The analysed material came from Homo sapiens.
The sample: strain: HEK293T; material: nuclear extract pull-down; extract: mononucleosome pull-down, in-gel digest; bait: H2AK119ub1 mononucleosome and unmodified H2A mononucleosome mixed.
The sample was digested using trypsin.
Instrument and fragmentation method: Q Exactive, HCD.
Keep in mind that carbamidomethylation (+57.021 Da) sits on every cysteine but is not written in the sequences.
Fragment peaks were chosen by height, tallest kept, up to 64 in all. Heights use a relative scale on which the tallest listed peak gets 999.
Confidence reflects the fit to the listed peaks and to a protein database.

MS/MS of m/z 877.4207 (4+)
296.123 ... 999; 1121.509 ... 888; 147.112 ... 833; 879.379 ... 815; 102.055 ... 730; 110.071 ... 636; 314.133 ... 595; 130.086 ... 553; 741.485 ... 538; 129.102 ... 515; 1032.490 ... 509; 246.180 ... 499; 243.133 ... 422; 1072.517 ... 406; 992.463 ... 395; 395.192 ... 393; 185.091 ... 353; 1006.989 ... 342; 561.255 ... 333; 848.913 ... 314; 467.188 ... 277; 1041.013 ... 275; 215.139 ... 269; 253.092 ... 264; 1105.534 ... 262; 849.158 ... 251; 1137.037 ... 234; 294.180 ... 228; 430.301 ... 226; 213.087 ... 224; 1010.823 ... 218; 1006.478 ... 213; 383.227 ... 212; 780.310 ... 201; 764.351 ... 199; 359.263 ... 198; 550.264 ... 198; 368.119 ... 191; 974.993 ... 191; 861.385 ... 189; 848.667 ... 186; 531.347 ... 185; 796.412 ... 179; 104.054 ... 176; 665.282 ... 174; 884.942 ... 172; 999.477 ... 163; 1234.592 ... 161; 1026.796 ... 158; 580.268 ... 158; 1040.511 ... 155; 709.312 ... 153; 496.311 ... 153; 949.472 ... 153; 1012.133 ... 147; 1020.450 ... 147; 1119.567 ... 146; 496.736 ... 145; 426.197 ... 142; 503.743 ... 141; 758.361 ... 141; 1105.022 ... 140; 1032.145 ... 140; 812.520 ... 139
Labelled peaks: 296.123 [b3-18], 1121.509 [b10], 147.112 [y1], 879.379 [b8], 102.055 [immonium E], 110.071 [immonium H], 314.133 [b3], 130.086 [y1-17], 741.485 [y7], 129.102 [y1-18], 246.180 [y2], 243.133 [internal LE], 1072.517 [y18^2], 992.463 [b9], 395.192 [b4-18], 185.091 [a2], 1006.989 [y17^2], 561.255 [b10^2], 467.188 [internal VHDD], 1041.013 [y18-64^2 13C], 215.139 [internal LT], 253.092 [internal HD], 1137.037 [y19^2], 430.301 [y4], 213.087 [b2], 383.227 [internal APLT], 780.310 [b7], 359.263 [y3], 550.264 [b5], 368.119 [internal HDD], 974.993 [y17-64^2], 531.347 [y5], 104.054 [immonium M], 665.282 [b6], 1234.592 [b11], 1040.511 [y18-64^2], 496.311 [internal PLTAL], 949.472 [y16^2], 496.736 [b9^2], 758.361 [y19^3], 1032.145 [y26^3], 812.520 [y8]
First choice: DPTVHDDVLELEMDELNRHECM(ox)APLTALVK (confidence 0.98)
Monoisotopic mass: 3505.6527 Da; Explained intensity: 77%; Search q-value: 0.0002; From protein: DNA-dependent protein kinase catalytic subunit (PRKDC, P78527); Position in protein: 2073-2102; Taxon: Homo sapiens; Neutral mass: 3505.654 Da; Residues the ladder does not order: D1-P2, E15-M22, P24-L25